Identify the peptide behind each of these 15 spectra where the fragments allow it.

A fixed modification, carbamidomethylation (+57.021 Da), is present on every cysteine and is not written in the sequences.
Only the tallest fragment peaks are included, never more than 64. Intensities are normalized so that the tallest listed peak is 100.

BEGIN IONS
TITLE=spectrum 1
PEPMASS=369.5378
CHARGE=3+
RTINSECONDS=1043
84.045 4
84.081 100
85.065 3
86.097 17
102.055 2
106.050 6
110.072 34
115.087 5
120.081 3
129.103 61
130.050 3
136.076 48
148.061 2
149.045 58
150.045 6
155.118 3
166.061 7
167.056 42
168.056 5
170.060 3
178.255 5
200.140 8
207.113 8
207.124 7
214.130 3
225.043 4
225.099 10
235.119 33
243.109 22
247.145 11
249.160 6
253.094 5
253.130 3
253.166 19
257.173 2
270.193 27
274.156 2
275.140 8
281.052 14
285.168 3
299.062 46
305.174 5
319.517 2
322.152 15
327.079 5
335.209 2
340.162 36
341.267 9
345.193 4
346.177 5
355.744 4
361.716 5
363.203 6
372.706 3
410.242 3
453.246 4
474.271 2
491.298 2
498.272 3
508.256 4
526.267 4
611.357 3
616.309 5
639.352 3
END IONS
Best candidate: KYAKYLPHS - 0.99
Mods: none
Theoretical neutral mass: 1105.5920 Da
Share of listed intensity explained: 42%
Cleavages seen: 6 of 8
Precursor neutral mass: 1105.592 Da
Peptide ends: one end was not made by the enzyme
Order taken from the database: K1-A3
Peak annotations: 84.081 -> imm K-NH3; 86.097 -> imm L/I; 106.050 -> y1; 110.072 -> imm H; 136.076 -> imm Y; 225.099 -> y2-H2O; 243.109 -> y2; 274.156 -> b2-H2O; 275.140 -> b2-NH3; 322.152 -> y3-H2O; 335.209 -> a3; 340.162 -> y3; 345.193 -> b3-H2O; 346.177 -> b3-NH3; 363.203 -> b3; 372.706 -> y6²⁺; 453.246 -> y4; 474.271 -> b4-NH3; 491.298 -> b4; 526.267 -> int(YAKY); 616.309 -> y5

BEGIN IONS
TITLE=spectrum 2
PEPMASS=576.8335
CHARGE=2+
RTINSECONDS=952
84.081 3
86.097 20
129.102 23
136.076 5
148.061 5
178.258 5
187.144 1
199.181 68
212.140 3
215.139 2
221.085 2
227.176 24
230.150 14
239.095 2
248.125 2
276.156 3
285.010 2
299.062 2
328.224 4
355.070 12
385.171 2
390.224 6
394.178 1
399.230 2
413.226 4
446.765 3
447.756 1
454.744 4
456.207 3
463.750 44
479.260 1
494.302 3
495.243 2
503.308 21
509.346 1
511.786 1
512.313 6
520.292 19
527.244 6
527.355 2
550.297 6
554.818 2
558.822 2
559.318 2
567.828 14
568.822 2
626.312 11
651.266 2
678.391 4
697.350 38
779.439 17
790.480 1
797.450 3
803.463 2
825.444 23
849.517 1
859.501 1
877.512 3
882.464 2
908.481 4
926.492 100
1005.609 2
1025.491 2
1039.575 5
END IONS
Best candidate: none found
Precursor neutral mass: 1151.652 Da

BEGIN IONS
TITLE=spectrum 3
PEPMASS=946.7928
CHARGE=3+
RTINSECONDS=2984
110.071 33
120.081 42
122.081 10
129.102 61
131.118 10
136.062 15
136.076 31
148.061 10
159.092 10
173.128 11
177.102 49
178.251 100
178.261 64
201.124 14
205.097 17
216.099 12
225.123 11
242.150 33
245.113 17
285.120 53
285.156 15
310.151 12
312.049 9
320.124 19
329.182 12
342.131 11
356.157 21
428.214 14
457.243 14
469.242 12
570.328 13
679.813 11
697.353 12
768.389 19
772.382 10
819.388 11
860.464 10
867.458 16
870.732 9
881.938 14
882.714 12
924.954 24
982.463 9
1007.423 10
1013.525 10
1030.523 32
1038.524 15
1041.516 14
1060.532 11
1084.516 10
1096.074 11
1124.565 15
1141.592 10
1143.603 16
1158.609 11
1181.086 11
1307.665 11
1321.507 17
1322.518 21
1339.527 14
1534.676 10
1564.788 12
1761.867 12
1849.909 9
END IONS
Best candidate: GFDSANGINISPDDKYIYVADILAHE selected as M+1 - 0.80; alternatively GFDSAN(deam)GINISPDDKYIYVADILAHE - 0.20
Deamidation and a 13C precursor both add about 1 Da.
Precursor neutral mass: 2837.357 Da (M+1 peak)
Peak annotations for the first candidate: 110.071 -> imm H; 120.081 -> imm F; 136.076 -> imm Y; 148.061 -> y1; 177.102 -> a2; 205.097 -> b2; 285.120 -> y2; 285.156 -> int(NGI); 320.124 -> b3; 356.157 -> y3; 469.242 -> y4; 697.353 -> y6; 768.389 -> y7; 867.458 -> y8; 924.954 -> y16²⁺; 1030.523 -> y9; 1038.524 -> y18²⁺; 1143.603 -> y10; 1761.867 -> y15

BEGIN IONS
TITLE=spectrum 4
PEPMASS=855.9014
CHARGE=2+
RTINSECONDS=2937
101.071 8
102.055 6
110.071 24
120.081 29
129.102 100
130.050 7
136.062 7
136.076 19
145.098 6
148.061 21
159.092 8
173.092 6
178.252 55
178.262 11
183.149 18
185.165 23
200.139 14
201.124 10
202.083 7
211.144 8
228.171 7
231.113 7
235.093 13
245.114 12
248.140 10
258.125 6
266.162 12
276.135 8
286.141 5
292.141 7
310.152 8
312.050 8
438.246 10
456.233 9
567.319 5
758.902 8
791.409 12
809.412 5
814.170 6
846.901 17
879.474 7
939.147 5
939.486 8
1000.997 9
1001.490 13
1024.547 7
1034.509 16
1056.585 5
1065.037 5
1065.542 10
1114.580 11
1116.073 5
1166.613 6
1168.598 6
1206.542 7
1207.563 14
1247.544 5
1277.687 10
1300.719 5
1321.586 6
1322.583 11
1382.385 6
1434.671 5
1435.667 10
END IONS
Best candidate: QFLDGDGWTSRWIE selected as M+1 - 0.90
Mods: none
Theoretical neutral mass: 1708.7845 Da
Share of listed intensity explained: 22%
Cleavages seen: 5 of 13
Precursor neutral mass: 1709.788 Da (M+1 peak)
Order taken from the database: Q1-F2, D4-D6, G7-W8, T9-I13
Peak annotations: 101.071 -> a1; 102.055 -> imm E; 120.081 -> imm F; 130.050 -> y1-H2O; 148.061 -> y1; 159.092 -> imm W; 248.140 -> a2; 258.125 -> b2-H2O; 276.135 -> b2; 286.141 -> int(LDG); 791.409 -> y6; 1034.509 -> y8; 1321.586 -> y11; 1322.583 -> y11 M+1; 1434.671 -> y12; 1435.667 -> y12 M+1

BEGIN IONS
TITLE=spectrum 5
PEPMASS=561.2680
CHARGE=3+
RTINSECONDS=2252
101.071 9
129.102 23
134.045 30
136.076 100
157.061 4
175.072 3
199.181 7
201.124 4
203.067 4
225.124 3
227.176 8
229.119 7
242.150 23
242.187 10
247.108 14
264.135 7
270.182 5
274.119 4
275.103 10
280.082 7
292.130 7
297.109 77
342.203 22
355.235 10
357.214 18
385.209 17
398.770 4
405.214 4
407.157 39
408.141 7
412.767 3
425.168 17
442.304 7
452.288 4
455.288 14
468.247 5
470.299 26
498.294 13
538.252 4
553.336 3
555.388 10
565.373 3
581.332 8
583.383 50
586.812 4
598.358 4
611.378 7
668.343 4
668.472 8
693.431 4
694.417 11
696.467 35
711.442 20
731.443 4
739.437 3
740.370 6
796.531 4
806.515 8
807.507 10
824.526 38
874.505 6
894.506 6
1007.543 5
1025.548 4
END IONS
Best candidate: SDGSYFMYSKLRVE - 0.90
Mods: none
Theoretical neutral mass: 1680.7818 Da
Share of listed intensity explained: 17%
Cleavages seen: 6 of 13
Precursor neutral mass: 1680.782 Da
Peptide ends: one end was not made by the enzyme
Order taken from the database: S1-D2, G3-S4, S9-E14
Peak annotations: 136.076 -> imm Y; 175.072 -> a2; 203.067 -> b2; 229.119 -> y2-H2O; 586.812 -> y9²⁺; 668.343 -> y10²⁺; 731.443 -> y6; 740.370 -> y12²⁺; 894.506 -> y7; 1007.543 -> y8-H2O; 1025.548 -> y8

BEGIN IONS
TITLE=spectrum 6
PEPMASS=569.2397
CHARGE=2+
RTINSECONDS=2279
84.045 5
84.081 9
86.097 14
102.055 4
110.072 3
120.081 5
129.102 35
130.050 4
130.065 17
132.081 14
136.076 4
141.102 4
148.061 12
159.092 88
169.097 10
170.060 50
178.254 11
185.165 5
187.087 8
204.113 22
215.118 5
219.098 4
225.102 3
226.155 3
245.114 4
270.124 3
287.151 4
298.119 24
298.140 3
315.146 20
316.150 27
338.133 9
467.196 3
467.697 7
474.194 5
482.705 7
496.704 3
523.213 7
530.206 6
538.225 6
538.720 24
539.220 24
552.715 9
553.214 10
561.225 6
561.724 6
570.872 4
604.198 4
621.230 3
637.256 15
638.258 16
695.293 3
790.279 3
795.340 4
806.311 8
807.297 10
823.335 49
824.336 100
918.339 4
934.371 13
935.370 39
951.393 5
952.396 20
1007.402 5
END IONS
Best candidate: unknown
Precursor neutral mass: 1136.465 Da

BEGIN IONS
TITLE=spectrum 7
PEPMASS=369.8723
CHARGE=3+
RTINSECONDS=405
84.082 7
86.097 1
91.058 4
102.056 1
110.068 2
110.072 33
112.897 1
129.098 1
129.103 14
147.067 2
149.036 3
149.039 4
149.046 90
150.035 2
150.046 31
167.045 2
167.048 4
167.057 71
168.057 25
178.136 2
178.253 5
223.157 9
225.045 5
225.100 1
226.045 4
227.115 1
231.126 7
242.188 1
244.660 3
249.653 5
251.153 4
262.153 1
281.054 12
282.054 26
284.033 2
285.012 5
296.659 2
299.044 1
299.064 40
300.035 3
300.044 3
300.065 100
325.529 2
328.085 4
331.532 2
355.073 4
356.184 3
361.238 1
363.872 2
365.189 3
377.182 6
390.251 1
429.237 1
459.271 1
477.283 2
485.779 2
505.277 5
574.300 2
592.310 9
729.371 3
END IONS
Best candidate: HIKHSKSRD - 0.99
Mods: none
Theoretical neutral mass: 1106.5945 Da
Share of listed intensity explained: 16%
Cleavages seen: 6 of 8
Precursor neutral mass: 1106.595 Da
Peptide ends: one end was not made by the enzyme
Order taken from the database: S7-D9
Peak annotations: 84.082 -> imm K-NH3; 86.097 -> imm L/I; 110.072 -> imm H; 223.157 -> a2; 249.653 -> b4-H2O²⁺; 251.153 -> b2; 296.659 -> y5²⁺; 356.184 -> y6-H2O²⁺; 361.238 -> b3-H2O; 363.872 -> precursor-H2O³⁺; 365.189 -> y6²⁺; 377.182 -> y3; 429.237 -> y7²⁺; 485.779 -> y8²⁺; 505.277 -> y4; 574.300 -> y5-H2O; 592.310 -> y5; 729.371 -> y6

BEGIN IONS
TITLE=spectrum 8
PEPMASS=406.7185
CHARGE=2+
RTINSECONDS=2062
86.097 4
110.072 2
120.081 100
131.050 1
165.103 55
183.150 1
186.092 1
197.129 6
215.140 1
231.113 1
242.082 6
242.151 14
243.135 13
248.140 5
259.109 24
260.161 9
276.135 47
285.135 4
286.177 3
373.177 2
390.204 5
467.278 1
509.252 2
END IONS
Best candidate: not identified
Precursor neutral mass: 811.422 Da

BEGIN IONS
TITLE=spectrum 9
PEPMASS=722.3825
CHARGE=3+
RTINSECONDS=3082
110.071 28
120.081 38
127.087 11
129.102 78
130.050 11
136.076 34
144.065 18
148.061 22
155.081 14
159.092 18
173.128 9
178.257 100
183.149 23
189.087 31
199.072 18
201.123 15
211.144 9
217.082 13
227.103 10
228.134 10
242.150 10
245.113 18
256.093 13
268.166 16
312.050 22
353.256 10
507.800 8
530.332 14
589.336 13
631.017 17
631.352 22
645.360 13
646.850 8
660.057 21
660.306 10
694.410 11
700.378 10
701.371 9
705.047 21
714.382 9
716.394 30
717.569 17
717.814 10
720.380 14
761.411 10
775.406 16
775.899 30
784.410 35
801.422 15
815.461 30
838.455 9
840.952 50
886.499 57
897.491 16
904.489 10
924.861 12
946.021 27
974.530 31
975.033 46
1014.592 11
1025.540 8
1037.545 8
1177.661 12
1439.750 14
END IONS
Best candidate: DTGPLLQFDYKAVADRLLE selected as M+1 - 0.99
Mods: none
Theoretical neutral mass: 2163.1212 Da
Share of listed intensity explained: 60%
Cleavages seen: 15 of 18
Precursor neutral mass: 2164.126 Da (M+1 peak)
Order taken from the database: D1-T2, R16-L18
Peak annotations: 120.081 -> imm F; 127.087 -> int(GP-CO); 130.050 -> y1-H2O; 136.076 -> imm Y; 148.061 -> y1; 155.081 -> int(GP); 183.149 -> int(PL-CO); 189.087 -> a2; 199.072 -> b2-H2O; 211.144 -> int(PL); 217.082 -> b2; 242.150 -> int(LQ); 256.093 -> b3-H2O; 268.166 -> int(GPL); 507.800 -> y9²⁺; 530.332 -> y4; 589.336 -> y10²⁺; 631.017 -> y16³⁺; 631.352 -> y16³⁺ M+1; 645.360 -> y5; 646.850 -> y11²⁺; 714.382 -> int(PLLQFD); 716.394 -> y6; 720.380 -> y12²⁺; 775.406 -> y13-H2O²⁺; 775.899 -> y13-NH3²⁺; 784.410 -> y13²⁺; 815.461 -> y7; 840.952 -> y14²⁺; 886.499 -> y8; 897.491 -> y15²⁺; 946.021 -> y16²⁺; 974.530 -> y17²⁺; 975.033 -> y17²⁺ M+1; 1014.592 -> y9; 1177.661 -> y10; 1439.750 -> y12

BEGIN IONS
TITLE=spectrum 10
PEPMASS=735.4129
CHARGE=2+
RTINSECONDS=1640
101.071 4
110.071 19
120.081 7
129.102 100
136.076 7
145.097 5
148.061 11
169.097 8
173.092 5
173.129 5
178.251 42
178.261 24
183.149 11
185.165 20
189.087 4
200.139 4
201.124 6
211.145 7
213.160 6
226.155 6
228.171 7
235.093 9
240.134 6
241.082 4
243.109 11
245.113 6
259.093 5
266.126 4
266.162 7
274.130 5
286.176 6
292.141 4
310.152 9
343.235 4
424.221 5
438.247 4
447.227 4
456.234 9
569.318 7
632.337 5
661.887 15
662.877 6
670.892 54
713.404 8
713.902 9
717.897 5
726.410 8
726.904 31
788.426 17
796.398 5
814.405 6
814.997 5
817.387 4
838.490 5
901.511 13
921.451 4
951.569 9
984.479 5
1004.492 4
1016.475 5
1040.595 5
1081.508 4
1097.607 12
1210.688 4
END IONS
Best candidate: GANLGRIGVITNRE - 0.90
Mods: none
Theoretical neutral mass: 1468.8110 Da
Share of listed intensity explained: 25%
Cleavages seen: 6 of 13
Precursor neutral mass: 1468.811 Da
Peptide ends: one end was not made by the enzyme
Order taken from the database: G1-N3, L4-R6, G8-V9, T11-R13
Peak annotations: 101.071 -> a2; 148.061 -> y1; 243.109 -> b3; 569.318 -> b6; 632.337 -> y5; 661.887 -> b13²⁺; 662.877 -> y12-NH3²⁺; 726.410 -> precursor-H2O²⁺; 726.904 -> precursor-NH3²⁺; 788.426 -> y7; 838.490 -> b9; 901.511 -> y8; 951.569 -> b10; 1040.595 -> y9-NH3; 1097.607 -> y10-NH3; 1210.688 -> y11-NH3

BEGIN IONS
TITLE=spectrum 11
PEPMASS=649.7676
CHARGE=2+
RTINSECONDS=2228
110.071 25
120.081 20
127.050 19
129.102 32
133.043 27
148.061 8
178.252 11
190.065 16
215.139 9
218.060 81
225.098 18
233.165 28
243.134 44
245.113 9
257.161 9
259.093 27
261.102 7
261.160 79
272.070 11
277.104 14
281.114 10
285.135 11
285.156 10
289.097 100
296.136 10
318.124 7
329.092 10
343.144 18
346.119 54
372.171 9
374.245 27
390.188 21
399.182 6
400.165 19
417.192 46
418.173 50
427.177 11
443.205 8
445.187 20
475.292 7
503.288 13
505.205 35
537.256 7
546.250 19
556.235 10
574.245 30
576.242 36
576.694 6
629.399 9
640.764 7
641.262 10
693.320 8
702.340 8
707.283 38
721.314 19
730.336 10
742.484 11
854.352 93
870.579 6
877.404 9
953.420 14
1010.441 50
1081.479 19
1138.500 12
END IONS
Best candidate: CGAGVFMASHFD - 0.99
Mods: only the fixed ones
Theoretical neutral mass: 1297.5220 Da
Share of listed intensity explained: 63%
Cleavages seen: 10 of 11
Precursor neutral mass: 1297.521 Da
Peptide ends: one end was not made by the enzyme
Order taken from the database: F11-D12
Peak annotations: 110.071 -> imm H; 120.081 -> imm F; 133.043 -> a1; 190.065 -> a2; 218.060 -> b2; 225.098 -> int(SH); 261.102 -> a3; 281.114 -> y2; 285.135 -> int(HF); 285.156 -> int(GAGV); 289.097 -> b3; 296.136 -> int(ASH); 318.124 -> a4; 346.119 -> b4; 400.165 -> y3-H2O; 417.192 -> a5; 418.173 -> y3; 427.177 -> b5-H2O; 443.205 -> int(ASHF); 445.187 -> b5; 505.205 -> y4; 574.245 -> b6-H2O; 576.242 -> y5; 640.764 -> precursor-H2O²⁺; 641.262 -> precursor-NH3²⁺; 707.283 -> y6; 854.352 -> y7; 953.420 -> y8; 1010.441 -> y9; 1081.479 -> y10; 1138.500 -> y11

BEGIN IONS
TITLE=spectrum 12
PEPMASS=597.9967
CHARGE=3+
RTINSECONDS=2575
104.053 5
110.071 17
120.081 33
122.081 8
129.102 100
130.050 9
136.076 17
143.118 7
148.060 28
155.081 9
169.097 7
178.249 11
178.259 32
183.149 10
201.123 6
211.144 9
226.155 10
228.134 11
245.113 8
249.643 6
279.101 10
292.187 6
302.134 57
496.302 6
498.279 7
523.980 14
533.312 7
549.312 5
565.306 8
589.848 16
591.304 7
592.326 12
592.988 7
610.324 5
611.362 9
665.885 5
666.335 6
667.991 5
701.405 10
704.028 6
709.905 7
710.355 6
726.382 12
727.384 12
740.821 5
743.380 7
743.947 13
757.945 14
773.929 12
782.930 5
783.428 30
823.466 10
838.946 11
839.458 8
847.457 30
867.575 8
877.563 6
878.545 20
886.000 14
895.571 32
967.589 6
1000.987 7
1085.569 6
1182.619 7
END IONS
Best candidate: no reliable match
Precursor neutral mass: 1790.968 Da

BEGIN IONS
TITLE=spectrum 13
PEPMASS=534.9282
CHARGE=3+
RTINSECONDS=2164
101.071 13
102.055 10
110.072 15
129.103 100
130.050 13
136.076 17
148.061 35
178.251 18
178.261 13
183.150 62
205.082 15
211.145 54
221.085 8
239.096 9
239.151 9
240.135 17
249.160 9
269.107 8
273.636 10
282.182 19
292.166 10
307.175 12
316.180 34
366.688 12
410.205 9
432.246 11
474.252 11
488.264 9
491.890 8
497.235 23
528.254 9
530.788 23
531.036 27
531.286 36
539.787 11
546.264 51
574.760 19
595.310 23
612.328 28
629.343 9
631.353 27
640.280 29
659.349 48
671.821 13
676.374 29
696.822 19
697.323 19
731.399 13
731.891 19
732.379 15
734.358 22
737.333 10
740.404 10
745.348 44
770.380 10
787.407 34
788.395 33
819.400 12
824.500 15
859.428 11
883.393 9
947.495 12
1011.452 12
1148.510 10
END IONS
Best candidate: LPIMHQDWLNGKE with a sodium ion in place of a proton (+21.982 Da); the site is not settled - 0.90
Precursor neutral mass: 1601.763 Da
Peak annotations: 101.071 -> imm Q; 102.055 -> imm E; 110.072 -> imm H; 130.050 -> y1-H2O; 148.061 -> y1; 183.150 -> a2; 211.145 -> b2; 497.235 -> y12³⁺; 574.760 -> y9²⁺; 640.280 -> y10²⁺; 696.822 -> y11²⁺; 697.323 -> y11²⁺ M+1; 745.348 -> y12²⁺; 883.393 -> y7; 1011.452 -> y8; 1148.510 -> y9

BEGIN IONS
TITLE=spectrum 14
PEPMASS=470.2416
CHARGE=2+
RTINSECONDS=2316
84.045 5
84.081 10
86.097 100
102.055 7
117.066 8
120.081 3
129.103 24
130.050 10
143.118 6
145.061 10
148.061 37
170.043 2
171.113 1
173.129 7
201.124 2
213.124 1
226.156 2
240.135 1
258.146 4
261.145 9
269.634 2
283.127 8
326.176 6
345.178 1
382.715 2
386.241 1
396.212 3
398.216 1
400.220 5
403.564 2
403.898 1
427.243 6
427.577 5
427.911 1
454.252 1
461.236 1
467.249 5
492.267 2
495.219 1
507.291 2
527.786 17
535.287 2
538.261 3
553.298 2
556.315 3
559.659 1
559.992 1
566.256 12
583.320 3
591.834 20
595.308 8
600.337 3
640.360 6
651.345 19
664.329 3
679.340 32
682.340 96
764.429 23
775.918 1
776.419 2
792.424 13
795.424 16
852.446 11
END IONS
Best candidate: no reliable match
Precursor neutral mass: 938.469 Da

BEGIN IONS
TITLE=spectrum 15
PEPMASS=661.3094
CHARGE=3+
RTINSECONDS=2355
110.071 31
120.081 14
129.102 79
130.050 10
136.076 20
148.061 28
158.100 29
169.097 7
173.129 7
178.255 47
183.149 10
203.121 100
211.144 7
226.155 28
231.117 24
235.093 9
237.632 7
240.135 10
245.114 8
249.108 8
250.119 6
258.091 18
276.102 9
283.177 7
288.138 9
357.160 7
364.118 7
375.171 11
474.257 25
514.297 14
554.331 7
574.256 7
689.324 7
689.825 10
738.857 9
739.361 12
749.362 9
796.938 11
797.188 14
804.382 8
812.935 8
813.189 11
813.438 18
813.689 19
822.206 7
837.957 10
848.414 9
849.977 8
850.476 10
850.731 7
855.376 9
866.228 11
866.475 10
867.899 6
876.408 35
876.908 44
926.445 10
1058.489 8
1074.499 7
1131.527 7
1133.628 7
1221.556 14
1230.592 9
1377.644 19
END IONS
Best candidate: MVGSMVGVYNGKTFNQVE with a sodium ion in place of a proton (+21.982 Da) (unlocalised) - 0.40
Precursor neutral mass: 1980.906 Da
Peak annotations: 120.081 -> imm F; 136.076 -> imm Y; 203.121 -> a2; 231.117 -> b2; 258.091 -> int(GSM-H2O); 276.102 -> int(GSM); 288.138 -> b3; 357.160 -> b4-H2O; 375.171 -> b4; 689.324 -> y12²⁺; 689.825 -> y12²⁺ M+1; 738.857 -> y13²⁺; 739.361 -> y13²⁺ M+1; 804.382 -> y14²⁺; 867.899 -> y16-NH3²⁺; 876.408 -> y16²⁺; 876.908 -> y16²⁺ M+1; 926.445 -> y8-H2O; 1058.489 -> y9; 1221.556 -> y10; 1377.644 -> y12

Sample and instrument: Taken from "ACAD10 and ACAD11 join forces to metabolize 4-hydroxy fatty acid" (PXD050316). Sample species: Homo sapiens. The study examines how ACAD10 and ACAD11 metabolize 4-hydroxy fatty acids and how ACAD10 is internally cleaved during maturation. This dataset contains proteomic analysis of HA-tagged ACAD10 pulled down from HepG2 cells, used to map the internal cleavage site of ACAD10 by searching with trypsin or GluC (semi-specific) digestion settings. Conditions of this sample: material: cell lysate affinity pull-down; extract: anti-HA pull-down. The sample was digested using Glu-C. The peptide ions were fragmented by HCD; the mass spectrometer was Orbitrap Fusion Lumos.